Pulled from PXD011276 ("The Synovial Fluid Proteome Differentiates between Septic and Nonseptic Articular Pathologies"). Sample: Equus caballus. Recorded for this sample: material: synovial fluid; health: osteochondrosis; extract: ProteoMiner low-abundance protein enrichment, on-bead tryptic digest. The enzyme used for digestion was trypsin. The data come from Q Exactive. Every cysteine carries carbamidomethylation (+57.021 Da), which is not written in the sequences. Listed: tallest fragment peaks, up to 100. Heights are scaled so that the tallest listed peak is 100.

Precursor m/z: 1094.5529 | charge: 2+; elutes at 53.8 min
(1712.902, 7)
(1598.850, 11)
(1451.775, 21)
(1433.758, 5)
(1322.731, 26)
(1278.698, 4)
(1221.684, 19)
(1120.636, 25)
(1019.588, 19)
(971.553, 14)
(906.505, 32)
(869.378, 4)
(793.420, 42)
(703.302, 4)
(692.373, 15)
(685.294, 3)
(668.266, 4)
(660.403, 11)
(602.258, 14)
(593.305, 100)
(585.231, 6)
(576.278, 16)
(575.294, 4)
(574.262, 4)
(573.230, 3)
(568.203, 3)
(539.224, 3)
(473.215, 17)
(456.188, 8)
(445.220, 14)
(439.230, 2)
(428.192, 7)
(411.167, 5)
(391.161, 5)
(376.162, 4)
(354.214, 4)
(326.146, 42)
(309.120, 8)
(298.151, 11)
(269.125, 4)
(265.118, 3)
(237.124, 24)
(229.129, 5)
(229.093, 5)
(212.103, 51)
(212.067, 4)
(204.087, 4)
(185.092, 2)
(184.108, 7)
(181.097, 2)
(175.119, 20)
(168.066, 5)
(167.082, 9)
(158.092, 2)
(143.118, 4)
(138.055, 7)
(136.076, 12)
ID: TYPNNFETTTLITVPTGYR, high
Mods: none
Molecular formula: C99H150N24O32
Calculated monoisotopic mass: 2187.0848 Da
Error: +2.9 ppm
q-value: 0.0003
Taxon: Equus caballus
Order not fixed by the main ion series: T1-Y2, P3-N5, P15-Y18
Ion assignments: imm. Y at 136.076, y1-NH3 at 158.092, y1 at 175.119, int(PN-CO) at 184.108, int(PN) at 212.103, int(NN) at 229.093, a2 at 237.124, b2 at 265.118, int(PNN) at 326.146, int(NNF) at 376.162, int(NFE) at 391.161, int(PNNF) at 473.215, b5-NH3 at 573.230, y5-H2O at 575.294, y5-NH3 at 576.278, y5 at 593.305, int(PNNFE) at 602.258, y6 at 692.373, int(PNNFET) at 703.302, y7 at 793.420, y8 at 906.505, y9 at 1019.588, y10 at 1120.636, y11 at 1221.684, y12 at 1322.731, y13-H2O at 1433.758, y13 at 1451.775, y14 at 1598.850